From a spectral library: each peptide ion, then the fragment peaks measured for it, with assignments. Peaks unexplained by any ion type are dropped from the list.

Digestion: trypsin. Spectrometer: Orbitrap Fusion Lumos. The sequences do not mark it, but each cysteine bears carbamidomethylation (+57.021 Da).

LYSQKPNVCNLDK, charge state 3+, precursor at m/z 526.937
1465.707 242 [y12]
1448.688 48 [y12-NH3]
1302.641 259 [y11]
1197.596 67 [y10-H2O]
1087.554 359 [y9]
959.458 999 [y8]
942.435 48 [y8-NH3]
941.447 44 [y8-H2O]
748.367 53 [y6]
724.358 33 [y12-H2O++]
698.322 47 [internal PNVCNL]
649.293 92 [y5]
492.243 62 [b4]
489.259 39 [y4]
311.172 56 [internal PNV]
277.153 71 [b2]
262.139 91 [y2]
249.159 367 [a2]
228.133 78 [internal NL]
216.098 144 [internal SQ]
212.102 44 [internal PN]
147.113 79 [y1]
136.076 594 [Imm-Y]
130.086 33 [y1-NH3]
129.102 401 [y1-H2O]
101.071 56 [Imm-Q]
P(correct): 0.99